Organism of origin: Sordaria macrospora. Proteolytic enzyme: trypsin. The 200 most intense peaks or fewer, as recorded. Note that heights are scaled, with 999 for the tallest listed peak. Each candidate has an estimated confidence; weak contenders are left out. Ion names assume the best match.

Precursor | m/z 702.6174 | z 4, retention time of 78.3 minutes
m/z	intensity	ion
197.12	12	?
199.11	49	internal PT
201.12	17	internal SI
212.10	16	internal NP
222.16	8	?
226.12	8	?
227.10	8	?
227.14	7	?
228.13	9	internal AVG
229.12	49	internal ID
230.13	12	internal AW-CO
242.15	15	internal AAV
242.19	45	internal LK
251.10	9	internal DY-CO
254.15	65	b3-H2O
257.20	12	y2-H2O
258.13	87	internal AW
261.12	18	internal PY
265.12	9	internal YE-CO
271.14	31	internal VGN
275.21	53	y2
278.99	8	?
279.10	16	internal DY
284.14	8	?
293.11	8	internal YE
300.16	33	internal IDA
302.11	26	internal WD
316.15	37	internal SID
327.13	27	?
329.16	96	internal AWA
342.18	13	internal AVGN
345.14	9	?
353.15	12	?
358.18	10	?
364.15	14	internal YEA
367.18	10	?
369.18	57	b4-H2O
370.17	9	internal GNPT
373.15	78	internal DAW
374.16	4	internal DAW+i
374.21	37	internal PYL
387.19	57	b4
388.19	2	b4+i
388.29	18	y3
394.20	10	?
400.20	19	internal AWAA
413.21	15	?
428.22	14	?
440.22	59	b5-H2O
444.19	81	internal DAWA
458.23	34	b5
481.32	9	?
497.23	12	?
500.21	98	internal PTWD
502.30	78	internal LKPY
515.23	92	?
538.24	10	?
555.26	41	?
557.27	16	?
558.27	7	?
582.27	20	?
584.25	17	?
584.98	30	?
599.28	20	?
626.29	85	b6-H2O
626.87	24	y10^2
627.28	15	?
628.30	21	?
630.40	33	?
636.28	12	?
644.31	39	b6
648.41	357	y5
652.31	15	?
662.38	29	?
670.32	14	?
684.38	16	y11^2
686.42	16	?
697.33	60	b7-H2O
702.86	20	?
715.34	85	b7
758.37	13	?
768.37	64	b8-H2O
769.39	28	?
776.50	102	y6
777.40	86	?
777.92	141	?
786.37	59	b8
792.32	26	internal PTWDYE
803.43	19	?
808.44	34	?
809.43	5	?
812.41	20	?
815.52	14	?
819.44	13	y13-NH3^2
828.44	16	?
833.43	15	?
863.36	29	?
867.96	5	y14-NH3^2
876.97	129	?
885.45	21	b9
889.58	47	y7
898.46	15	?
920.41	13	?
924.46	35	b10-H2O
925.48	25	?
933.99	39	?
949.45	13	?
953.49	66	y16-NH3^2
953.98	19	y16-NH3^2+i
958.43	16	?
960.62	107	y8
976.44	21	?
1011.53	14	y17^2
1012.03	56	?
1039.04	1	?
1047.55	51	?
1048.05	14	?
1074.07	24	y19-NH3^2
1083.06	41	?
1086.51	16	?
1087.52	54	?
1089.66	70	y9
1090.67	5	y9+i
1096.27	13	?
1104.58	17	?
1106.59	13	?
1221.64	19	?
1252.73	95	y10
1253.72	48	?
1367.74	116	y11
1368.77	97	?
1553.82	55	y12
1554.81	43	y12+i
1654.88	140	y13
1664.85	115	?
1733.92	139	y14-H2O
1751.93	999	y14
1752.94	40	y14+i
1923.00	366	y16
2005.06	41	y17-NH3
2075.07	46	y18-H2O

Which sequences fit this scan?
ASIDAWAAVGNPTWDYEALKPYLKK
ID confidence: 0.99

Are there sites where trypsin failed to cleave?
1 missed: after K24.

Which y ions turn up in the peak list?
y2, y3, y5, y6, y7, y8, y9, y10, y11, y12, y13, y14, y16 and y17.